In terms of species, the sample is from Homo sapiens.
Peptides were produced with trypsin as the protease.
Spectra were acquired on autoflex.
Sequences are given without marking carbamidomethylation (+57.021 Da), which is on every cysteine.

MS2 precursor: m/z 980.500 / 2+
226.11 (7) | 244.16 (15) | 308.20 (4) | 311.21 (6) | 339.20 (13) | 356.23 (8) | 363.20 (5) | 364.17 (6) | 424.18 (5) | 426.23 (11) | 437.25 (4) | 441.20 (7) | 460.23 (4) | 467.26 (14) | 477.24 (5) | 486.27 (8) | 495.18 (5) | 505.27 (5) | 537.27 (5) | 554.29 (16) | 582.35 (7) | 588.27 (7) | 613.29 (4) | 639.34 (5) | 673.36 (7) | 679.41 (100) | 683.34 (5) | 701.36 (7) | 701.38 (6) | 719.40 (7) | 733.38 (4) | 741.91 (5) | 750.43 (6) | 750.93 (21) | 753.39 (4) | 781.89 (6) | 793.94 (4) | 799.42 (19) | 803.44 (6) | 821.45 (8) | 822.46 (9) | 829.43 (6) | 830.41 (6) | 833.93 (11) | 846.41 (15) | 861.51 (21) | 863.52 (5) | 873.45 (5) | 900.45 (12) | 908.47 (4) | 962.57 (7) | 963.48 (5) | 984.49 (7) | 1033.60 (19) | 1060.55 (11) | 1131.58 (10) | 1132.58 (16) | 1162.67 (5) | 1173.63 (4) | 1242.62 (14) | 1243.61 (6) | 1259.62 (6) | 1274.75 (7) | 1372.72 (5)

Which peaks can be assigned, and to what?
244.16 = y2 | 582.35 = y5 | 679.41 = y6 | 846.41 = y7 | 1060.55 = y9 | 1131.58 = y10 | 1372.72 = y12 | 799.42 = y14++ | 588.27 = b5 | 701.36 = b6 | 900.45 = b8 | 861.51 = y8-H3PO4 | 962.57 = y9-H3PO4 | 1033.60 = y10-H3PO4 | 1274.75 = y12-H3PO4 | 750.43 = y14-H3PO4++ | 793.94 = y15-H3PO4++ | 833.93 = y15-H2O++ | 683.34 = b6-H2O | 673.36 = a6 | 339.20 = int(PQI) | 426.23 = int(SPQI) | 441.20 = int(QSPQ) | 467.26 = int(PQIQ) | 639.34 = int(PQIQAT)

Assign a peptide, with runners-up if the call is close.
{"FQSPQIQATIS[+79.9663]PPLQPK": "99%"}

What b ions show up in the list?
b5, b6 and b8.